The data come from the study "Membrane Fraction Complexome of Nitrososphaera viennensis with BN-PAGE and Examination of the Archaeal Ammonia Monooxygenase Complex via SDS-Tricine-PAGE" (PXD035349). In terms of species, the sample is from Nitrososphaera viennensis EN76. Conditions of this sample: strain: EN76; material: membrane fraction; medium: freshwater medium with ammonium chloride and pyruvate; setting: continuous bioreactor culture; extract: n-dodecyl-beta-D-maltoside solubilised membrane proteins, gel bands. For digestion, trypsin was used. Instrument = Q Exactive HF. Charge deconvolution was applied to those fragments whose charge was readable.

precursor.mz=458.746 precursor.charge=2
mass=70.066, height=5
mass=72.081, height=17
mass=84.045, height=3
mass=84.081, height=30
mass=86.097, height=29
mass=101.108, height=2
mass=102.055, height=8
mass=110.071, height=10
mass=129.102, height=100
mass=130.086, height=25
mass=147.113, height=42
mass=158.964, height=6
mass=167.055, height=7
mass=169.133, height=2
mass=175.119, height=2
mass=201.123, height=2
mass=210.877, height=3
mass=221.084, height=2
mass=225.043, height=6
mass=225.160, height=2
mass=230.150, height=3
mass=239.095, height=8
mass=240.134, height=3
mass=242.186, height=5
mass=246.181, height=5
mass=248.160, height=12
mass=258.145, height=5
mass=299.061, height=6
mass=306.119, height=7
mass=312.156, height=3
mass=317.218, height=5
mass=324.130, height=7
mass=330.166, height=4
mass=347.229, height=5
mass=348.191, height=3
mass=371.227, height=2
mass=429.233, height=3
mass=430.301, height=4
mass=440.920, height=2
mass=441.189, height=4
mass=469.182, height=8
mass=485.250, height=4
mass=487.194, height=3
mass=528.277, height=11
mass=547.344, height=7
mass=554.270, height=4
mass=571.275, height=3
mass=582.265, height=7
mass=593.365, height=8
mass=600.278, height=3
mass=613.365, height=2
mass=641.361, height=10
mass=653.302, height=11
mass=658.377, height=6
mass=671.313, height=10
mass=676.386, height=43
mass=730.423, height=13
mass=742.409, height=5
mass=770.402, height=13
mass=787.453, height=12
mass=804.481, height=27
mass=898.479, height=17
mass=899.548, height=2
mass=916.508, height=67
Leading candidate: EGHYIAVK, confident
Mods: none; Calculated monoisotopic mass: 915.4814 Da; Explained intensity: 53%; Bonds covered: 6 of 7; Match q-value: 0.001; Cleavage: one end was not made by the enzyme; Order taken from the database: E1-G2
Ion assignments: 129.10 = y1-H2O, 147.11 = y1, 84.08 = imm(K-NH3), 86.10 = imm(L/I), 130.09 = y1-NH3, 72.08 = imm(V), 730.42 = y6, 653.30 = b6-H2O, 110.07 = imm(H), 671.31 = b6, 469.18 = b4-H2O, 102.06 = a1, 593.37 = y5, 324.13 = b3, 582.27 = b5-H2O, 306.12 = b3-H2O, 246.18 = y2, 317.22 = y3, 485.25 = int(HYIA), 430.30 = y4, 84.05 = imm(E-H2O), 487.19 = b4, 600.28 = b5, 348.19 = int(YIA), 101.11 = imm(K)